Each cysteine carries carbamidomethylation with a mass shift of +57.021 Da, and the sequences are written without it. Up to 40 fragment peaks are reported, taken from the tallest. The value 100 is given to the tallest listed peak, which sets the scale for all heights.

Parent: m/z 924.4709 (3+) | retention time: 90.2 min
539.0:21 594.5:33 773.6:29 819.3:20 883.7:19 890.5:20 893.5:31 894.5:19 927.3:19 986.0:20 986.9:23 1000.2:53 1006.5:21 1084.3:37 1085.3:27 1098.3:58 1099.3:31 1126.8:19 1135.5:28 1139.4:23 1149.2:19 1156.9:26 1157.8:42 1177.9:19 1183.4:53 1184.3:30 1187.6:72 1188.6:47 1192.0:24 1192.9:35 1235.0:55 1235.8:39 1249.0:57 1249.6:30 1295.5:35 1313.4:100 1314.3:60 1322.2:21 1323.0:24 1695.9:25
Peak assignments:
539.0	y9++
773.6	y7+
819.3	y15++
883.7	y16++
893.5	b7+
894.5	b7+ isotope
1000.2	b17++
1006.5	b8+
1098.3	b19++
1135.5	b9+
1183.4	b21-H2O++
1192.0	b21++ or y10+
1249.0	b22++
1313.4	b23++
1695.9	b15+
Putative peptide: MRNYQSLLEASLSSDRFPVTSLEK, probability 90%
Mods: none; Elemental formula: C120H195N33O40S; Mass error: -1.8 ppm; Explained intensity: 41%; Backbone bonds with an ion: 8 of 23; From protein: Oligopeptidase F (pepF, Q600D5); Residues: 244-267

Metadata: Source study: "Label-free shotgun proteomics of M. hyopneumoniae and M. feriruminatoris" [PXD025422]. The study covers Mesomycoplasma hyopneumoniae 232 and Mycoplasma feriruminatoris. Experimental condition: strain: 232; material: cells; medium: Hayflick medium without glucose with 0.5% sodium pyruvate; time: 48 h growth. Digest: trypsin. Spectra were recorded on LTQ Orbitrap Velos using CID fragmentation. Fragments were measured at unit resolution, so match them within 0.5 m/z.